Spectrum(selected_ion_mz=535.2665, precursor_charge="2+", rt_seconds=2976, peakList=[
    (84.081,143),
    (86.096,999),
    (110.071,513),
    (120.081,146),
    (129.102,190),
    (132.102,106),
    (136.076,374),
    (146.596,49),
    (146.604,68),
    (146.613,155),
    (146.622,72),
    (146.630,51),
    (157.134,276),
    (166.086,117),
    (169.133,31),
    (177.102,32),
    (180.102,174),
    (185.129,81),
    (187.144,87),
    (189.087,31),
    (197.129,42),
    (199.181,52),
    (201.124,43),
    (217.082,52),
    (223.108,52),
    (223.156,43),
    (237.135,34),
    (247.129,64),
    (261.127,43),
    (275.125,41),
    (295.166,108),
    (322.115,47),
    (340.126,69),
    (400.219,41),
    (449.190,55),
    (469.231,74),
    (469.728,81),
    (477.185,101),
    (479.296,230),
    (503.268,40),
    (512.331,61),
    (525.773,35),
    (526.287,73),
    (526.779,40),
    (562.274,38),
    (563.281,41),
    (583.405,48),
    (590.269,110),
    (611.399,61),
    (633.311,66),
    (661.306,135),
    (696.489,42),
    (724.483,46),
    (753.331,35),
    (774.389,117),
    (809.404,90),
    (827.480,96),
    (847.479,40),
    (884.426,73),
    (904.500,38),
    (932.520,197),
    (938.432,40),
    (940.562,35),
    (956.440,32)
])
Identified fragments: 132.102 (y1 +I), 247.129 (y2 +D), 809.404 (y7), 956.440 (y8 +M(+15.99)), 261.127 (b2 +LM(+15.99)), 938.432 (b8), 197.129 (b2-CH4SO), 503.268 (p-CH4SO²⁺), 400.219 (int DGKV), 84.081 (K-NH3 immonium), 86.096 (L/I immonium), 136.076 (Y immonium)
Suggested sequence: LM(+15.99)DGKVYDI
Match confidence: 0.90
PTMs: oxidation on M2; Molecular formula: C47H76N10O16S; Matched intensity: 31%; Cleavages seen: 4 of 8; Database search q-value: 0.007; Organism: Homo sapiens; Order not fixed by the main ion series: D3-Y7

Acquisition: The material is from Homo sapiens. Conditions of this sample: run type: fraction series; strain: SK-N-MC expressing HLA-A*02:01; material: cells; health: Ewing sarcoma; treatment: interferon gamma; dose: 100 IU/mL; time: 24 h; extract: HLA class I peptides (bb7.2 immunoprecipitation); fraction: 10. Peptides analyzed as is, no protease digest. The spectra come from Orbitrap Fusion, and fragmentation was by HCD.